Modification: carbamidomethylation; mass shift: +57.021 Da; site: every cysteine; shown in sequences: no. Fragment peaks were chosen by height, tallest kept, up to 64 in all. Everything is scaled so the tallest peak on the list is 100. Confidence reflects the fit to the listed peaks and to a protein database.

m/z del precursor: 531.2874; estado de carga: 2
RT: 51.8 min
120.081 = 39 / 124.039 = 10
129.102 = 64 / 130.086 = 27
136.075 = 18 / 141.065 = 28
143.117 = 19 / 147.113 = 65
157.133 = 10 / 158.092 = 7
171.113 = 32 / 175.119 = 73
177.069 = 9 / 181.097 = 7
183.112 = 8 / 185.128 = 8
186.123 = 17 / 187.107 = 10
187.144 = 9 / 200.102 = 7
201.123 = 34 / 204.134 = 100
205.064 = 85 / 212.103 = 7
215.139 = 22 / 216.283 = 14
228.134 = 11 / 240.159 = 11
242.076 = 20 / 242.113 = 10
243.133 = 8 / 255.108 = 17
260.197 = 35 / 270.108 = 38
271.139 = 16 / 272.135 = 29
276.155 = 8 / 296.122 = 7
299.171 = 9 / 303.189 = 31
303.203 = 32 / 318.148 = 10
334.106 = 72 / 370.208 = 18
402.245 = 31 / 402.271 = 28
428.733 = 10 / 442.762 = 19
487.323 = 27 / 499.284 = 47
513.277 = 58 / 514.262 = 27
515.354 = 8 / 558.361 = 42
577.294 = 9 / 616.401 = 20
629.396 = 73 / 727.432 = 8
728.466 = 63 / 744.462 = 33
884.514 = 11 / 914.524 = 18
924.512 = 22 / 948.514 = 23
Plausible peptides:
#1 M[Oxidation]GEVAAGAVLK (confidence 99%)
Mods: oxidation on M1
Elemental formula: C45H80N12O15S
Share of listed intensity explained: 44%
Backbone bonds with an ion: 8 of 10
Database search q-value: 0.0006
Observed mass: 1060.560 Da
Peaks accounted for: 129.102: y1-18; 130.086: y1-17; 141.065: b2-64; 147.113: y1; 177.069: a2; 200.102: internal-AAG; 205.064: b2; 228.134: internal-GAV; 260.197: y2; 270.108: b3-64; 271.139: internal-AAGA; 299.171: internal-VAAG; 334.106: b3; 487.323: y5; 499.284: p-64(2+); 558.361: y6; 629.396: y7; 728.466: y8; 914.524: y10

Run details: Peptides were generated by digestion with trypsin. Measurements were performed with Q Exactive HF as the instrument.